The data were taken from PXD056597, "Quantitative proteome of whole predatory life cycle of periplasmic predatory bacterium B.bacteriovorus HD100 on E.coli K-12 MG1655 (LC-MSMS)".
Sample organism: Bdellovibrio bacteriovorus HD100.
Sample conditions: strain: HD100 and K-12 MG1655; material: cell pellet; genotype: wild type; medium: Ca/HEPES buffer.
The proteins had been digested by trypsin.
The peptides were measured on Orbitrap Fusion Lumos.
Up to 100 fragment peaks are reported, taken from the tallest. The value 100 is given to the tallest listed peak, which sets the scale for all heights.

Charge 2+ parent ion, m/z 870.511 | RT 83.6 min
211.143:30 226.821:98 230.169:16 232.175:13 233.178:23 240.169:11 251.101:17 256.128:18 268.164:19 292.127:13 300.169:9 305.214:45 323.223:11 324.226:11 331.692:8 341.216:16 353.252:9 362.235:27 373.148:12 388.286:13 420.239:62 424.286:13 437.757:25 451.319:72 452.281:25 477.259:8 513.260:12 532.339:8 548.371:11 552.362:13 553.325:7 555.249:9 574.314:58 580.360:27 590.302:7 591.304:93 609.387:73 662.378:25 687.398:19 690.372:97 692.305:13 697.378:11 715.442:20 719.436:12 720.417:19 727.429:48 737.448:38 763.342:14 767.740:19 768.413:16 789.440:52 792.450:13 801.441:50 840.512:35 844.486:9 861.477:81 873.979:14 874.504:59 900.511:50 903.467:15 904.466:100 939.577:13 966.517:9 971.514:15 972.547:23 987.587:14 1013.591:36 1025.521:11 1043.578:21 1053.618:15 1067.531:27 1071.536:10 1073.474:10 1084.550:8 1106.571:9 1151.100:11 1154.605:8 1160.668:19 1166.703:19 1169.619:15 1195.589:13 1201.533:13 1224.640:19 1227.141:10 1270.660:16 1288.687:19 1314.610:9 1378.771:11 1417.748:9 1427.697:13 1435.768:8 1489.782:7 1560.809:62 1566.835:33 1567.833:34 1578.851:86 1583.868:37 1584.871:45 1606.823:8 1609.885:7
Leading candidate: [+304.2071]-GPDLNVLFEK[+304.2071]
Reliability: 0.99
Theoretical neutral mass: 1739.0115 Da | Bonds covered: 8 of 9 | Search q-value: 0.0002 | Source protein: Acriflavin resistance protein (acrD, Q6MNU1) | Protein positions: 681-690 | Organism: Bdellovibrio bacteriovorus
Fragment annotation: 451.319 = y1; 574.314 = b3; 900.511 = b6; 801.441 = b5; 727.429 = y3; 305.214 = cleaved tag; 1013.591 = b7; 840.512 = y4; 580.360 = y2; 362.235 = b1; 687.398 = b4; 1160.668 = b8; 1166.703 = y7; 1053.618 = y6; 939.577 = y5
Probable co-eluting peptide: [+304.2071]-NGNVVDYQTGPIIWGEPGTNGQHAFYQLIHQGTK[+304.2071] (5+), giving 552.362 = y2; 609.387 = y3; 737.448 = y4; 874.504 = y5; 987.587 = y6